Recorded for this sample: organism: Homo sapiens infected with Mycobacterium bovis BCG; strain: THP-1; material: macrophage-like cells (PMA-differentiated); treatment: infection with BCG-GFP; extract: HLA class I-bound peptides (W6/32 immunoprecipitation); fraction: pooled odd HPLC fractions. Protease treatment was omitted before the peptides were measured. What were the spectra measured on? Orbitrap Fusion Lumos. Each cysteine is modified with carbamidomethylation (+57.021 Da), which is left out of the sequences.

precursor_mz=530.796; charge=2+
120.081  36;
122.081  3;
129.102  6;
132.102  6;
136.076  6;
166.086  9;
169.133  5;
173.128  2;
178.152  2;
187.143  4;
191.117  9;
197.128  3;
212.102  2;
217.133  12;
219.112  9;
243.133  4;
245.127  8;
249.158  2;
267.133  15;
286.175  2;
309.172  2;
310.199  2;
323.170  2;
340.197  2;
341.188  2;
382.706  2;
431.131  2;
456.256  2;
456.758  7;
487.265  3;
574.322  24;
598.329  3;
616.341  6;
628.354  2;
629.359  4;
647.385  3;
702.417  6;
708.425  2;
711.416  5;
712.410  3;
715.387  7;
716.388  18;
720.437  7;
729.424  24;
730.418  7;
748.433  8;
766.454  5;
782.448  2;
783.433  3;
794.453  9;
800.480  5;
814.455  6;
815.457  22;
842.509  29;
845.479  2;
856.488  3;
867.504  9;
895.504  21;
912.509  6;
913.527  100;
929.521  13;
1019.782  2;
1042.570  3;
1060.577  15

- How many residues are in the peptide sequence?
  The peptide has 9 residues.

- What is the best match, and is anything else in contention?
  FPNKPPLTF
Probability correct: 99%
Could also be: n/a

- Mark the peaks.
  m/z 166.086: y1
m/z 267.133: y2
m/z 574.322: y5
m/z 702.417: y6
m/z 245.127: b2
m/z 487.265: b4
m/z 341.188: b6++
m/z 794.453: b7
m/z 895.504: b8
m/z 217.133: a2
m/z 766.454: a7
m/z 867.504: a8
m/z 1060.577: p
m/z 212.102: internal PN
m/z 340.197: internal PNK
m/z 647.385: internal PNKPPL
m/z 120.081: immonium F